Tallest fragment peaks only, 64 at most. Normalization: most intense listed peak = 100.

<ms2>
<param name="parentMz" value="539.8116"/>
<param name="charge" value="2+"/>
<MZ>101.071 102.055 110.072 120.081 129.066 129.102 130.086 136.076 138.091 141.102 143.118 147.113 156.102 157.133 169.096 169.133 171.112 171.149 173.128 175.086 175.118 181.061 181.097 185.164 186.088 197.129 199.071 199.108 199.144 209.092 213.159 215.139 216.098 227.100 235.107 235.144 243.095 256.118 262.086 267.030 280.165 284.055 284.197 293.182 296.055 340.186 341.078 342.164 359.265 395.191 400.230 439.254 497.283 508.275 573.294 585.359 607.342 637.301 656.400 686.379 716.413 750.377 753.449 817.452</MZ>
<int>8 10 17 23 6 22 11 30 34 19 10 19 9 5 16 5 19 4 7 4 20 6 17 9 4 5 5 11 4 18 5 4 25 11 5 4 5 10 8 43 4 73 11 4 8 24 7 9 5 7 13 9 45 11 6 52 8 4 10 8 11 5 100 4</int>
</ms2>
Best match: EPVPAPELVK
How sure: 0.99
Alternatives: none
Modified residues: none
Formula: C50H83N11O15
Theoretical neutral mass: 1077.6070 Da
Intensity explained: 36%
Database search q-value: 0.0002
From protein: FILIA-N KH-like domain-containing protein (si:ch73-366l1.5, A0A286YA42)
Position in protein: 219-228
Labelled peaks:
102.055,a1
129.102,y1-18
130.086,y1-17
147.113,y1
199.108,a2
209.092,b2-18
227.100,b2
293.182,y5^2
340.186,int. PEL
359.265,y3
395.191,int. PAPE
439.254,int. PELV
508.275,int. PAPEL
573.294,b6-18
585.359,y5
607.342,int. PAPELV
656.400,y6
753.449,y7

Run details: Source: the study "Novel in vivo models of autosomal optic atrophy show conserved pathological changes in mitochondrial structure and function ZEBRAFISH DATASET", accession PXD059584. This one is from Danio rerio. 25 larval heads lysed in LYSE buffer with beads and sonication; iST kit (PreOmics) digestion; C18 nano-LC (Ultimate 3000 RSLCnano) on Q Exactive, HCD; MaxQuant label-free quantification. Peptides were generated by digestion with trypsin. The experiment used Q Exactive as its mass spectrometer. Processing: isotope clusters collapsed and converted to charge 1; other peaks left as measured.